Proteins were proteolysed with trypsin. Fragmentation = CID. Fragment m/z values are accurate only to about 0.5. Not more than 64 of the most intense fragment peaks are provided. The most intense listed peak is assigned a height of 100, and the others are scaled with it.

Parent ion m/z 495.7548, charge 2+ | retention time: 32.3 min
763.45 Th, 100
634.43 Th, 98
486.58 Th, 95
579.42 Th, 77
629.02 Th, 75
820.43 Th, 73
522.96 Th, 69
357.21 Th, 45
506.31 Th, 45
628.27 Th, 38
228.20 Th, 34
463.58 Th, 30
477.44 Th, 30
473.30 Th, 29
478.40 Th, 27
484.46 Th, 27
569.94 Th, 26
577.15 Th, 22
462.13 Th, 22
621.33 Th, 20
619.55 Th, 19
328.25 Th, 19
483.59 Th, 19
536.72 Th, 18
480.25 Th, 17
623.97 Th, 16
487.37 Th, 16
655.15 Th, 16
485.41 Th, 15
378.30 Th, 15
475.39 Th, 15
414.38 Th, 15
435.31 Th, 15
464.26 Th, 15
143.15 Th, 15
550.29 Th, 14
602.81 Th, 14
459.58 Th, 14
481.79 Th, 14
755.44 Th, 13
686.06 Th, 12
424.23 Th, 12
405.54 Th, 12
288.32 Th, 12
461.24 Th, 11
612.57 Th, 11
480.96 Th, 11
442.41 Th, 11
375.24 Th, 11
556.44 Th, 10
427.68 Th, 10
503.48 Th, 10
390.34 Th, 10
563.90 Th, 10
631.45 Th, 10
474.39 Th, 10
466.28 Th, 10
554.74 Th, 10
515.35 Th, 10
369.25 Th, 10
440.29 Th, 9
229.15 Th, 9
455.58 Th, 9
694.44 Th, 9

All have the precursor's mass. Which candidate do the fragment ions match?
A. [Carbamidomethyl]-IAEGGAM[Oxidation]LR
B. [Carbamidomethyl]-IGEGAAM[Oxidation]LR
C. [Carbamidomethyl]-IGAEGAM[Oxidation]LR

Option B: [Carbamidomethyl]-IGEGAAM[Oxidation]LR.

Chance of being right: 90%
Labelled peaks: 288.32 = y2 | 435.31 = y3 | 506.31 = y4 | 634.43 = y6 | 763.45 = y7 | 820.43 = y8 | 228.20 = b2 | 357.21 = b3 | 143.15 = a1 | 486.58 = parent-H2O++